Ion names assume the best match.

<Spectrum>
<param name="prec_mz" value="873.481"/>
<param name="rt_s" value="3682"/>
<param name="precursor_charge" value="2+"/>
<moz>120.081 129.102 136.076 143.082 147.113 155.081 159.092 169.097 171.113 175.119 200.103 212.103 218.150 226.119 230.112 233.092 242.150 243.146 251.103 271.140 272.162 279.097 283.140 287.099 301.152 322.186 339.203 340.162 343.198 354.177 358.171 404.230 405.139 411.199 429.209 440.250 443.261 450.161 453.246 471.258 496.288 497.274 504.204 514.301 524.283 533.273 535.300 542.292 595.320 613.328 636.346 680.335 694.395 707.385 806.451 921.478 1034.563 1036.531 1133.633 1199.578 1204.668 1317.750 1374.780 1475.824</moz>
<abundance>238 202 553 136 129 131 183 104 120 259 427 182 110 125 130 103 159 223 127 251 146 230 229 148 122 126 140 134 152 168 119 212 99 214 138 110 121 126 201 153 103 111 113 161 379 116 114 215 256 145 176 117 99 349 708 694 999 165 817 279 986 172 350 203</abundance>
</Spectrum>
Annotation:
120.081  Imm-F
143.082  b2
171.113  internal GL
175.119  y1
200.103  b3
212.103  internal GAT-H2O
230.112  internal GAT
242.150  internal GLA
243.146  a4
271.140  b4
272.162  internal TGL
301.152  internal AGAT
322.186  y2
343.198  internal ATGL
354.177  b5-H2O
404.230  y3-NH3
411.199  b6-H2O
429.209  b6
514.301  a7
524.283  b7-H2O
535.300  y4
542.292  b7
595.320  b8-H2O
613.328  b8
636.346  y5
694.395  b9-H2O
707.385  y6
806.451  y7
921.478  y8
1034.563  y9
1133.633  y10
1204.668  y11
1317.750  y12
1374.780  y13
1475.824  y14
Rank 1: AAGATGLAVIDVATNVFR, secure, 99%
Formula: C77H128N22O24; Theoretical neutral mass: 1744.9472 Da; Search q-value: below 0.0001; Protein: Quinone oxidoreductase-like protein 2 (Cryzl2, Q3UNZ8); Position in protein: 172-189; Measured neutral mass: 1744.947 Da; Termini: one end was not made by the enzyme; Residues the ladder does not order: N15-V16

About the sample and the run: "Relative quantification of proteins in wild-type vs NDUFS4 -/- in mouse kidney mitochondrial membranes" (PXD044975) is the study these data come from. Biological source: Mus musculus. Kidney mitochondrial membranes (20 µg) digested with trypsin in 0.5% deoxycholate for 48 h; deoxycholate removed by ethyl acetate extraction; nano C18 reverse-phase LC, 84 min gradient; Q Exactive Plus, HCD top-10 DDA, label-free. Sample details: material: kidney mitochondrial membranes; genotype: wild type; health: healthy; time: age 4-5 weeks. Protease used: trypsin. The data were collected using HCD fragmentation.